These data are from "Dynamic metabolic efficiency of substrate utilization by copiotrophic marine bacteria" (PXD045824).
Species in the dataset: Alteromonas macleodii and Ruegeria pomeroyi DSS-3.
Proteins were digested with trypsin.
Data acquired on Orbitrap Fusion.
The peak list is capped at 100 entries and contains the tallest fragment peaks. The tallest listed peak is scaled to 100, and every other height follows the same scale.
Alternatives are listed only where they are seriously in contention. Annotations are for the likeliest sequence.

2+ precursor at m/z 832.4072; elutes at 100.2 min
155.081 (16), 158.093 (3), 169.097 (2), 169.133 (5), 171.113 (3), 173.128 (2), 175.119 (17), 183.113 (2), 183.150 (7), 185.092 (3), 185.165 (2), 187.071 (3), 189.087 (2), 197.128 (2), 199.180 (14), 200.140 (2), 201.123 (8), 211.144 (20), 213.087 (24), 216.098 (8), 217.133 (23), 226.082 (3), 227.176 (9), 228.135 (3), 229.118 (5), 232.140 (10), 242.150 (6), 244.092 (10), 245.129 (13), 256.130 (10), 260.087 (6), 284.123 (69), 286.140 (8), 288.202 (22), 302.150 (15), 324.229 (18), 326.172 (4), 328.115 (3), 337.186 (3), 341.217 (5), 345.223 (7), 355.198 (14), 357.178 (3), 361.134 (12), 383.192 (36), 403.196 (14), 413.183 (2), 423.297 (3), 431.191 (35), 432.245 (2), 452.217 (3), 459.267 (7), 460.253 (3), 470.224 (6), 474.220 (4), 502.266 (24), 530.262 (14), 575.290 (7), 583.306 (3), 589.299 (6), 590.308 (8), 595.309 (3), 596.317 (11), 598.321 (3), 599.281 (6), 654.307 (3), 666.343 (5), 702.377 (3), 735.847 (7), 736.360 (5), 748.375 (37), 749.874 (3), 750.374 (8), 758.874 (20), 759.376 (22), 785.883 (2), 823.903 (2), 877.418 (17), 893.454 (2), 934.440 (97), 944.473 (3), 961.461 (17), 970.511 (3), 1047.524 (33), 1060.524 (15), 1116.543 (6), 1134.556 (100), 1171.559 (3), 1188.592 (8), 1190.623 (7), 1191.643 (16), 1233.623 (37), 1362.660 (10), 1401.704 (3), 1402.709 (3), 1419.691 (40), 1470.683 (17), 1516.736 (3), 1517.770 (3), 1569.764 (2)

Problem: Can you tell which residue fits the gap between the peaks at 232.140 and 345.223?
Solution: Measured gap 113.083 versus residue mass 113.084: a match to leucine or isoleucine (L/I).

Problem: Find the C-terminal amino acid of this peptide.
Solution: Arginine, symbol R.

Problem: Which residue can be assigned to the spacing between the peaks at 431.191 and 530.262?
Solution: The difference is 99.071, which corresponds to valine (V), residue mass 99.068.

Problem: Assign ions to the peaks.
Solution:
- 175.119: y1 +R
- 232.140: y2 +G
- 345.223: y3 +L
- 459.267: y4 +N
- 590.308: y5 +M
- 748.375: y7 +GT
- 877.418: y8 +E
- 934.440: y9 +G
- 1047.524: y10 +L
- 1134.556: y11 +S
- 1233.623: y12 +V
- 1362.660: y13 +E
- 1419.691: y14 +G
- 1516.736: y15 +P
- 758.874: y15²⁺
- 245.129: b2 +FP
- 302.150: b3 +G
- 431.191: b4 +E
- 530.262: b5 +V
- 158.093: y1-NH3
- 1116.543: y11-H2O
- 749.874: y15-H2O²⁺
- 413.183: b4-H2O
- 599.281: b6-H2O
- 217.133: a2
- 403.196: a4
- 502.266: a5
- 155.081: int PG
- 171.113: int LG
- 173.128: int SL-CO
- 183.113: int SL-H2O
- 187.071: int GE
- 200.140: int NL-CO
- 201.123: int SL
- 226.082: int GEG-H2O
- 228.135: int NL
- 229.118: int EV
- 244.092: int GEG
- 284.123: int PGE
- 286.140: int GEV
- 357.178: int LGEG
- 383.192: int PGEV
- 470.224: int PGEVS
- 583.306: int PGEVSL
- 759.376: y15²⁺ 13C

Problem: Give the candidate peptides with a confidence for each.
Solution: FPGEVSLGEGTMNLGR - 99%

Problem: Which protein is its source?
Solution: Glyceraldehyde-3-phosphate dehydrogenase, type I (gap-3, Q5LRD1, Ruegeria pomeroyi), residues 56 to 71.

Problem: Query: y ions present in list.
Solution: y1, y2, y3, y4, y5, y7, y8, y9, y10, y11, y12, y13, y14 and y15.

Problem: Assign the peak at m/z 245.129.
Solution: The peak at m/z 245.129 is b2: the first 2 residues (FP), charge 1+.

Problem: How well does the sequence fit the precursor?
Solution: We calculate m/z 832.4091, so the error is -2.2 ppm.